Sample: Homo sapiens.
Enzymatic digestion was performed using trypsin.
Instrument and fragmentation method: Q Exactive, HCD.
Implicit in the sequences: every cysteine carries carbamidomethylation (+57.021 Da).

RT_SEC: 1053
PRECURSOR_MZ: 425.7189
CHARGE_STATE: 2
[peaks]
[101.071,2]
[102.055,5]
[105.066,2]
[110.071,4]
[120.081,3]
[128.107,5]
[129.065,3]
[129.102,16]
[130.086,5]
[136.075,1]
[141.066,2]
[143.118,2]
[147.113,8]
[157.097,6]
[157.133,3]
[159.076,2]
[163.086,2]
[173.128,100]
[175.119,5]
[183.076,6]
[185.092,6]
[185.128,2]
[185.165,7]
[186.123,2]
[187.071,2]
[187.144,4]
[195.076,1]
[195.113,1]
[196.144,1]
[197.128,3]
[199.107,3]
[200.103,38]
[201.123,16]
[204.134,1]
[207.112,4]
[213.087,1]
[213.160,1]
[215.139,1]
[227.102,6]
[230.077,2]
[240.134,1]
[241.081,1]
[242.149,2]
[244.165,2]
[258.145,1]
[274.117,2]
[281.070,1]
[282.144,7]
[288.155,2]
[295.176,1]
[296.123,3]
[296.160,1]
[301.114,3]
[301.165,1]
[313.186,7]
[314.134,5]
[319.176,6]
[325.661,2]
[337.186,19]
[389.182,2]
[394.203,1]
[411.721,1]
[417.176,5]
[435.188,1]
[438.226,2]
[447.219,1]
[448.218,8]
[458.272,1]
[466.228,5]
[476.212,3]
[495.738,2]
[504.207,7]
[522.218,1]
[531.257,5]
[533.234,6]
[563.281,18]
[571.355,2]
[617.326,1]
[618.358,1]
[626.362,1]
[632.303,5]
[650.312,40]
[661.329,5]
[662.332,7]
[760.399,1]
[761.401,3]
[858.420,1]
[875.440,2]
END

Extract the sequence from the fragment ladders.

The precursor at m/z 425.7189, charge 2+, has a neutral mass of 849.423 Da.

Starting from water plus a proton (19.018), the y series reads from the C-terminus:
y1 147.113: +128.095 = K
y2 337.186: +190.073 = W(+3.99)
y3 466.228: +129.042 = E
y4 563.281: +97.053 = P
y5 650.312: +87.031 = S
From the end of the y ladder to the whole peptide (MH+): 200.12 = maybe L/I + S, or T + V; order not shown

b ladder, read from the N-terminal end, beginning with a proton (1.007):
b2 201.123: +200.116 = maybe L/I + S, or T + V; order not shown
b3 288.155: +87.032 = S

Reading, N- to C-terminus: (200.116 Da)SPEW(+3.99)K (unresolved stretches are given as masses).

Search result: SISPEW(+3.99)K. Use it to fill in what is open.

200.116: SI, 200.116 by calculation
Total: 849.423 Da calculated, 849.423 Da from the precursor.

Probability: 90%
Fragment annotation:
173.128 → a2
650.312 → y5
337.186 → y2
563.281 → y4
201.123 → b2
129.102 → y1-H2O
448.218 → y3-H2O
147.113 → y1
504.207 → int. SPEW(+3.99)
282.144 → y4++
319.176 → y2-H2O
157.097 → int. SP-CO
185.092 → int. SP
227.102 → int. PE
632.303 → y5-H2O
466.228 → y3
417.176 → int. PEW(+3.99)
130.086 → y1-NH3
314.134 → int. SPE
102.055 → imm(E)
296.123 → int. SPE-H2O
199.107 → int. PE-CO
288.155 → b3
325.661 → y5++